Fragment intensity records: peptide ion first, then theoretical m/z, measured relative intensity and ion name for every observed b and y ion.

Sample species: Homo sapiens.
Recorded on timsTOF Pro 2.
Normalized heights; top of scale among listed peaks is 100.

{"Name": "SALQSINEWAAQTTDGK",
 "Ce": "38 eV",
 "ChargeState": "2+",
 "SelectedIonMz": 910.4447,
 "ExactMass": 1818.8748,
 "mass": [204.13, 272.16, 319.16, 400.22, 420.21, 487.25, 521.26, 600.34, 649.32, 714.38, 720.35, 791.39, 843.42, 977.47, 1029.50, 1100.54, 1106.51, 1171.57, 1220.55, 1299.63, 1333.64, 1400.68, 1420.67, 1501.73],
 "height": [3, 32, 36, 29, 30, 26, 37, 35, 47, 32, 75, 100, 48, 56, 13, 25, 20, 22, 39, 12, 16, 8, 18, 9],
 "ann": ["y2", "b3", "y3", "b4", "y4", "b5", "y5", "b6", "y6", "b7", "y7", "y8", "b8", "y9", "b9", "b10", "y10", "b11", "y11", "b12", "y12", "b13", "y13", "b14"]}

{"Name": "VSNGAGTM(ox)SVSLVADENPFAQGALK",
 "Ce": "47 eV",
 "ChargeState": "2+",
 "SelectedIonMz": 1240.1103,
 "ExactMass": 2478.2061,
 "mass": [516.31, 587.35, 734.31, 821.35, 831.47, 920.41, 945.52, 1007.45, 1120.53, 1189.58, 1219.60, 1260.62, 1405.66],
 "height": [100, 54, 14, 34, 12, 71, 44, 29, 21, 77, 27, 92, 29],
 "ann": ["y5", "y6", "b8", "b9", "y8", "b10", "y9", "b11", "b12", "y11", "b13", "y12", "b15"]}

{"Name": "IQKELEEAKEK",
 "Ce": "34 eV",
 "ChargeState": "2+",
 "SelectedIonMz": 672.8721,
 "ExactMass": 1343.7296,
 "mass": [242.15, 475.29, 499.29, 604.33, 612.37, 733.37, 741.41, 846.46, 870.46, 941.49, 975.50, 1069.59, 1103.59],
 "height": [100, 50, 36, 47, 90, 29, 31, 81, 49, 77, 38, 59, 40],
 "ann": ["b2", "y4", "b4", "y5", "b5", "y6", "b6", "y7", "b7", "b8", "y8", "b9", "y9"]}

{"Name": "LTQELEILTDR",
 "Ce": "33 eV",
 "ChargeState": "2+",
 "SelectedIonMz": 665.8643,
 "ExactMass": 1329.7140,
 "mass": [343.20, 391.19, 472.24, 504.28, 585.32, 617.36, 714.37, 746.40, 827.45, 859.49, 988.53, 1116.59],
 "height": [26, 25, 75, 63, 20, 44, 6, 100, 6, 23, 27, 13],
 "ann": ["b3", "y3", "b4", "y4", "b5", "y5", "b6", "y6", "b7", "y7", "y8", "y9"]}

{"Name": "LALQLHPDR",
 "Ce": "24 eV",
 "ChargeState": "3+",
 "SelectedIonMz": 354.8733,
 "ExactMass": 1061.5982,
 "mass": [290.15, 387.20, 524.26, 637.34, 765.40],
 "height": [47, 100, 47, 50, 41],
 "ann": ["y2", "y3", "y4", "y5", "y6"]}

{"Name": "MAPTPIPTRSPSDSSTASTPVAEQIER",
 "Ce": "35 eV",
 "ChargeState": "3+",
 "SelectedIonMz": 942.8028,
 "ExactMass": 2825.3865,
 "mass": [401.19, 471.26, 545.30, 565.30, 611.32, 651.34, 674.35, 694.85, 738.37, 745.38, 809.42, 813.89, 844.45, 849.41, 892.93, 931.44, 941.51, 943.45, 991.98, 1041.51, 1042.55, 1060.02, 1077.03, 1108.54, 1129.58, 1141.55, 1200.62, 1205.58, 1213.61, 1264.14, 1351.67],
 "height": [40, 64, 55, 45, 64, 53, 32, 54, 65, 37, 54, 33, 86, 84, 69, 43, 64, 100, 50, 44, 19, 17, 41, 40, 9, 21, 52, 46, 21, 40, 48],
 "ann": ["b4", "y8++", "y4", "y10++", "b6", "y12++", "y5", "y13++", "y14++", "y6", "b8", "b16++", "y7", "b17++", "b18++", "y18++", "y8", "b19++", "b20++", "b21++", "y9", "y20++", "b22++", "y21++", "y10", "b23++", "y11", "b24++", "y23++", "y24++", "b13"]}

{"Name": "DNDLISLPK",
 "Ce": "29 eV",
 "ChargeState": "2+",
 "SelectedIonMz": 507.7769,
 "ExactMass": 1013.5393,
 "mass": [230.08, 244.17, 345.10, 357.25, 444.28, 458.19, 557.37, 571.27, 658.30, 670.45, 771.39, 785.48, 899.52],
 "height": [35, 71, 51, 34, 83, 30, 100, 16, 24, 99, 5, 62, 5],
 "ann": ["b2", "y2", "b3", "y3", "y4", "b4", "y5", "b5", "b6", "y6", "b7", "y7", "y8"]}

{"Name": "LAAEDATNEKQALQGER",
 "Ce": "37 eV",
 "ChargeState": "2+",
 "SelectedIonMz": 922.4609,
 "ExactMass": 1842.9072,
 "mass": [489.24, 673.36, 786.36, 801.42, 915.41, 929.52],
 "height": [45, 61, 65, 60, 74, 100],
 "ann": ["y4", "y6", "b8", "y7", "b9", "y8"]}